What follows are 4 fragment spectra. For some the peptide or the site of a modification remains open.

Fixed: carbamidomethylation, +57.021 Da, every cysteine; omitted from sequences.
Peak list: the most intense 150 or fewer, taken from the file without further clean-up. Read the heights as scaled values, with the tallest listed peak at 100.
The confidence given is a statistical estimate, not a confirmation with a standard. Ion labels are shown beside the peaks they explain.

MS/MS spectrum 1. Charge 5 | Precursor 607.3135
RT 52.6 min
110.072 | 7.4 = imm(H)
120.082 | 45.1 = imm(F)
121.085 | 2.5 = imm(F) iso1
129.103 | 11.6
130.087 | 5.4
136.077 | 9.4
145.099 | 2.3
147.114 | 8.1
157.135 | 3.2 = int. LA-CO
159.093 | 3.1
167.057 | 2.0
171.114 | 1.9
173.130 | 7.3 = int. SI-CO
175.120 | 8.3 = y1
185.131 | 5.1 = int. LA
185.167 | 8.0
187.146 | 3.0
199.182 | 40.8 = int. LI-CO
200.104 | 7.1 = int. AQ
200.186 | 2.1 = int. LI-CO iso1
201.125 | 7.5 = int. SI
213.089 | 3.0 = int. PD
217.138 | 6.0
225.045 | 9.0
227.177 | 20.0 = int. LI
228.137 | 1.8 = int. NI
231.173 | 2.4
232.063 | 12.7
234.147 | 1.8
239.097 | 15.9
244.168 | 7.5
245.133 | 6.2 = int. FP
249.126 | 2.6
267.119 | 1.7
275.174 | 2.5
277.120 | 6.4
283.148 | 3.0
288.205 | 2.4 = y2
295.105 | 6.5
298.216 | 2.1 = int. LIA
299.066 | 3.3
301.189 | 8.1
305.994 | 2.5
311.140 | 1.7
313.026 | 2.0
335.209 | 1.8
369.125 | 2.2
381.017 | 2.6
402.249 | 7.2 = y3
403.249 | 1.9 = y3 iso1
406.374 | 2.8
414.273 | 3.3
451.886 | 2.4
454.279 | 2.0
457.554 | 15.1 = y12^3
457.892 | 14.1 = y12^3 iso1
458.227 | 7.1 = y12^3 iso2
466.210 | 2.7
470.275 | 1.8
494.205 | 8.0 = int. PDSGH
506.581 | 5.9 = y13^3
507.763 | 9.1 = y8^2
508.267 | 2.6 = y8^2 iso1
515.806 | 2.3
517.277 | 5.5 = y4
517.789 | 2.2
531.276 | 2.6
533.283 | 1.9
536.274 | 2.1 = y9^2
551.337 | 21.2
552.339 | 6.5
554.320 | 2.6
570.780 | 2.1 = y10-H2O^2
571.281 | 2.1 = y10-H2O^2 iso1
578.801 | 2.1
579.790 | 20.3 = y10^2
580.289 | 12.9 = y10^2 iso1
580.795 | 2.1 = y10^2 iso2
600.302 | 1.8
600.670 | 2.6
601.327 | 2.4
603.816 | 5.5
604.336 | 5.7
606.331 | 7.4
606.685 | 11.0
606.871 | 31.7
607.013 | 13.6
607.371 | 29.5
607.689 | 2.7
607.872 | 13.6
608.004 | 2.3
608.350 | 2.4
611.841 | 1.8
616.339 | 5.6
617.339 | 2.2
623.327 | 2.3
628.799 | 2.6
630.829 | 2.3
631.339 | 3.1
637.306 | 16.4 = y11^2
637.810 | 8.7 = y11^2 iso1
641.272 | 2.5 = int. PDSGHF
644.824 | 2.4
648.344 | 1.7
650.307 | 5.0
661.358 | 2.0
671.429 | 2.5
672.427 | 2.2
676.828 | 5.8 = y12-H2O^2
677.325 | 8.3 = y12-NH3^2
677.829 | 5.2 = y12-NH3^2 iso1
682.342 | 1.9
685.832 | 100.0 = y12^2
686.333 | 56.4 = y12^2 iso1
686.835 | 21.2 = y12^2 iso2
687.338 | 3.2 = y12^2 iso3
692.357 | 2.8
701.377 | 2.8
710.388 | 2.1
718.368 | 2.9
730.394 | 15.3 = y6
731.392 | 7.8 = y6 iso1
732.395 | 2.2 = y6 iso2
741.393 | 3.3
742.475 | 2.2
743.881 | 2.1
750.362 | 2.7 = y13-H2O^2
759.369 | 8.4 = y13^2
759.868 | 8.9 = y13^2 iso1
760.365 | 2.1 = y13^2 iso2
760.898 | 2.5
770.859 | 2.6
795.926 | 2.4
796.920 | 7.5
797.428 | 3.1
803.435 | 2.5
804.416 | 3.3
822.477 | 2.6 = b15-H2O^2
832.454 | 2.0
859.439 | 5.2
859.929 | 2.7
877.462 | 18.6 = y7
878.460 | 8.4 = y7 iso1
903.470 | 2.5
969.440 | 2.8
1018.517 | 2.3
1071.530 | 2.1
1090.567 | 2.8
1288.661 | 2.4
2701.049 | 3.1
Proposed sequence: VFLAKLIAQACVSIFPDSGHFNVDNIR selected as M+1
Confidence in the match: tentative
Runners-up: VFLAKLIAQ[Deamidated]ACVSIFPDSGHFNVDNIR, doubtful
Deamidation and a 13C precursor both add about 1 Da.
Source protein: T-complex protein 1 subunit theta (CCT8, P50990) | Protein positions: 177-203 | Measured neutral mass: 3031.531 Da (M+1 peak)

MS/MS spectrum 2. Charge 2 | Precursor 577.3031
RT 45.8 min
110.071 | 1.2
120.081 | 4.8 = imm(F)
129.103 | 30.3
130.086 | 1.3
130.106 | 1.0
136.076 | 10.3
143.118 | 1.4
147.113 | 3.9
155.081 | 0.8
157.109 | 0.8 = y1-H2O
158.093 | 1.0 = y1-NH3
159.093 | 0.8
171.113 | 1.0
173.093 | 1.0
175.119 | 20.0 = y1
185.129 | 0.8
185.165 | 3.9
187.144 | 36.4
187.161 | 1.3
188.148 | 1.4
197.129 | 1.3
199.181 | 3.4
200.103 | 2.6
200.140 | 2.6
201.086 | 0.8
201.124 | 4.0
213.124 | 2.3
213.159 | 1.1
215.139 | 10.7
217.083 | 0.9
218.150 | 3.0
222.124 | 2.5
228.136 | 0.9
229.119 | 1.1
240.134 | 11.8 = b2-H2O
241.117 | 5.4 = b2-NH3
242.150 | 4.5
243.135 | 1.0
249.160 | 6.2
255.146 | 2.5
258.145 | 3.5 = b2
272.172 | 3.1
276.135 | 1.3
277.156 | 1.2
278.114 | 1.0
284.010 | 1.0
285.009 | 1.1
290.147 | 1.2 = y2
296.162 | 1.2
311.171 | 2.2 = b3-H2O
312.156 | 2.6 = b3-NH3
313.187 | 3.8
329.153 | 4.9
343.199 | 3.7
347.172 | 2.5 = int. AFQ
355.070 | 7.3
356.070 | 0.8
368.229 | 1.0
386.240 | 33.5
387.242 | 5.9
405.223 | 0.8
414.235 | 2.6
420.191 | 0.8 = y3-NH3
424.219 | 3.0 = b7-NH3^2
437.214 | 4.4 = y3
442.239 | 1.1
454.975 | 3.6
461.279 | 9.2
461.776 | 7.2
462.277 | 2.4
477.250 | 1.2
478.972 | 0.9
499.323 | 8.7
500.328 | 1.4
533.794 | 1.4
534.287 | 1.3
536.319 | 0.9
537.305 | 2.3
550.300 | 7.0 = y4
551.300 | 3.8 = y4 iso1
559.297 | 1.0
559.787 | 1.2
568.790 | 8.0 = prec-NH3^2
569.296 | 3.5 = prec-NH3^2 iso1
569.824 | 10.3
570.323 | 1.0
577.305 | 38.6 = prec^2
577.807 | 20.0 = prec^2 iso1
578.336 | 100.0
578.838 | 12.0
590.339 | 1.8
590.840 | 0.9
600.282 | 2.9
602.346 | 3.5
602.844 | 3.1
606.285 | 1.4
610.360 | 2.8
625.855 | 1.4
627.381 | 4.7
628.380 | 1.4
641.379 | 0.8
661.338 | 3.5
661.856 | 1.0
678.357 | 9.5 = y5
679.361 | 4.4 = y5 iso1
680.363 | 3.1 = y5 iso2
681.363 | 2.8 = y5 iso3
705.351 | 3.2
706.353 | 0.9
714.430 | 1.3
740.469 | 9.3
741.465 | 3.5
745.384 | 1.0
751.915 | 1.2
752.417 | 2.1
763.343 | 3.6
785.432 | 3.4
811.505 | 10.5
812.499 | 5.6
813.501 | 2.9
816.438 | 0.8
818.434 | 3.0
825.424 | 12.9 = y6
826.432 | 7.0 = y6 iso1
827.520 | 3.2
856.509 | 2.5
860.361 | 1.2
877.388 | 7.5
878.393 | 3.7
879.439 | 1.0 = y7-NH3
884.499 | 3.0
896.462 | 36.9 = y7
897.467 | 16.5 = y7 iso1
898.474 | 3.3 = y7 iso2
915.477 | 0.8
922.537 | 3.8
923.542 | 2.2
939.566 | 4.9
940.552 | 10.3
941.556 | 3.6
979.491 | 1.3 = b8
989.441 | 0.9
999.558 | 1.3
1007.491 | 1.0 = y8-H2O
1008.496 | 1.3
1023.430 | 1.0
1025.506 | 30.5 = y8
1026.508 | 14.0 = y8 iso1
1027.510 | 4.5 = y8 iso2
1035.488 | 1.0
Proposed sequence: KEAFQLFDR
Confidence in the match: confident
Modifications: none | Source protein: Myosin light polypeptide 6 (MYL6, P60660) | Protein positions: 13-21 | Measured neutral mass: 1152.592 Da

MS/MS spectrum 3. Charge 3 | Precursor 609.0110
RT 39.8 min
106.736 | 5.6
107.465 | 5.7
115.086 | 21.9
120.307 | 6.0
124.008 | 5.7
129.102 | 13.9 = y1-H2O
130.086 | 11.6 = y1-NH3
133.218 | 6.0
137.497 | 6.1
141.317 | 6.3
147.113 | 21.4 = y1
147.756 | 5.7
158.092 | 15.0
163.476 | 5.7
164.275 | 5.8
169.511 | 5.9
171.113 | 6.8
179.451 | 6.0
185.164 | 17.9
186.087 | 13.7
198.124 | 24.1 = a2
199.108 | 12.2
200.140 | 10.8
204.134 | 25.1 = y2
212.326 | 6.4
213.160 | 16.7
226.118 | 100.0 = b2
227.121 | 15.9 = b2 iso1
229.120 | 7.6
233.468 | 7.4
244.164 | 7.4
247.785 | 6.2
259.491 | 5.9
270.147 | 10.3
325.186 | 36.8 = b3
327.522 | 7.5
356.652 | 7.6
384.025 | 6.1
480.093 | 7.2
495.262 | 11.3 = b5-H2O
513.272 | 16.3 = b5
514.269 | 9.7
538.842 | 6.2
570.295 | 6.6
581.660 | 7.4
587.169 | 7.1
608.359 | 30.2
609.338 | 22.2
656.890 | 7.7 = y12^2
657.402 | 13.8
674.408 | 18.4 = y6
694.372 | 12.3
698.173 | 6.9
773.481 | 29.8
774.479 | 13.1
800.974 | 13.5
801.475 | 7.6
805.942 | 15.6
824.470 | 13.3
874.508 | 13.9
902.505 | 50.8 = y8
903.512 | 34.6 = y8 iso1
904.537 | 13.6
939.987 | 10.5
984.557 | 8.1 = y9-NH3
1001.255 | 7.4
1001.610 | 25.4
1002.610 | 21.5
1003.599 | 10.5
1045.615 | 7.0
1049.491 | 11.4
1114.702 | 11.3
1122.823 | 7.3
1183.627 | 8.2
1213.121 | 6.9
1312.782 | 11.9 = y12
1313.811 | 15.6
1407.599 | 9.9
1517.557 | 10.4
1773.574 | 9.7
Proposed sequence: PQVSTPTLVEVSRNLGK
Confidence in the match: fairly confident
Modifications: none | Source protein: Albumin (ALB, P02768) | Protein positions: 440-456 | Measured neutral mass: 1824.011 Da

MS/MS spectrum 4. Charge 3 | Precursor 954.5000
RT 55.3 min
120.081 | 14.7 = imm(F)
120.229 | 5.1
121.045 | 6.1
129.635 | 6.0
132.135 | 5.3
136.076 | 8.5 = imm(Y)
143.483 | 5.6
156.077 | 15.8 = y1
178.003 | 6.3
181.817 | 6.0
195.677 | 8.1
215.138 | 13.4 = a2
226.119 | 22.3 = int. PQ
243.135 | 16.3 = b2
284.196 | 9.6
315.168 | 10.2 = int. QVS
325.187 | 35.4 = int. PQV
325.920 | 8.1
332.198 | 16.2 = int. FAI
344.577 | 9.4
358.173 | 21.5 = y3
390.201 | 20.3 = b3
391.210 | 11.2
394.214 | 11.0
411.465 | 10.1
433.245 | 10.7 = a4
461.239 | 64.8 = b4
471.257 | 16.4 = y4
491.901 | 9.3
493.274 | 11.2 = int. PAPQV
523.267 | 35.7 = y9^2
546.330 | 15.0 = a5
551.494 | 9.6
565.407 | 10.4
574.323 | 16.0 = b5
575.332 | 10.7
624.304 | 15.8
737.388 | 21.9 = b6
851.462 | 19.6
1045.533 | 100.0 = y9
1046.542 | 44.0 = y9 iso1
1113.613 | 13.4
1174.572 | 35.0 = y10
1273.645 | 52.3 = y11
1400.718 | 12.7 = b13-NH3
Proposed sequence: LEFAIYPAPQVSTAVVEPYNSILTTH selected as M+1
Confidence in the match: fairly confident
Modifications: none | Measured neutral mass: 2860.478 Da (M+1 peak)

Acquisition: The biological source of the sample is Homo sapiens. Fragmentation method: HCD.